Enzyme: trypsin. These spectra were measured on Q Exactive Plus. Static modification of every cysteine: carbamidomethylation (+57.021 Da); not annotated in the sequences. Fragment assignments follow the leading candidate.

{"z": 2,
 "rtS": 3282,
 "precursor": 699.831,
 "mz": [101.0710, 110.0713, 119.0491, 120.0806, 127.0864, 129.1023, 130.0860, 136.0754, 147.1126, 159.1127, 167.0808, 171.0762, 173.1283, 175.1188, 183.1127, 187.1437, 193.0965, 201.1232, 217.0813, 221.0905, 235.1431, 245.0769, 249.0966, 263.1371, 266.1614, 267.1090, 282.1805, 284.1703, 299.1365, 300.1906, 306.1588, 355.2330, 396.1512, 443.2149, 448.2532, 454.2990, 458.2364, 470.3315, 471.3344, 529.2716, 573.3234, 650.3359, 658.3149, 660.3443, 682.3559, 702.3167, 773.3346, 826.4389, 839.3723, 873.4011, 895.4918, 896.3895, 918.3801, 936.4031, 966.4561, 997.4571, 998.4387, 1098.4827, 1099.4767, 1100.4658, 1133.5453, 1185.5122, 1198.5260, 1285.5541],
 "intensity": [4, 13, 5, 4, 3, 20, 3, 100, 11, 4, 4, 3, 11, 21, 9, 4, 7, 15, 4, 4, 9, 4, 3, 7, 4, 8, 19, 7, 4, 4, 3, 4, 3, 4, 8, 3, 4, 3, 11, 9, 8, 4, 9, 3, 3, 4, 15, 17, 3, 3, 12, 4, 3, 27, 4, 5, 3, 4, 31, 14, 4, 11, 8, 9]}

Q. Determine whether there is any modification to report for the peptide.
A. Modified: yes (deamidation on N6).

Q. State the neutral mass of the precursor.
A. From (m/z − 1.00728) × 2 we get 1397.647 Da.

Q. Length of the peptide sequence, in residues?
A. 12 residues.

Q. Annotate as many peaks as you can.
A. {"y1": 147.1126, "y2": 284.1703, "y4": 458.2364, "y5": 529.2716, "y6": 658.3149, "y7": 773.3346, "y8": 936.4031, "y9": 1099.4767, "y10": 1198.5260, "y11": 1285.5541, "b2": 201.1232, "b3": 300.1906, "y1-18": 129.1023, "y1-17": 130.0860, "y2-18": 266.1614, "y8-18": 918.3801, "b2-18": 183.1127, "b3-18": 282.1805, "a2": 173.1283, "internal-N[+0.9840]E-28": 217.0813, "internal-VY-28": 235.1431, "internal-N[+0.9840]E": 245.0769, "internal-VY": 263.1371, "H immonium": 110.0713, "Y immonium": 136.0754}

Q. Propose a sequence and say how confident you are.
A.
1. ISVYYN[+0.9840]EASSHK 0.99

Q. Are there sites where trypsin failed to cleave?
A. No, none.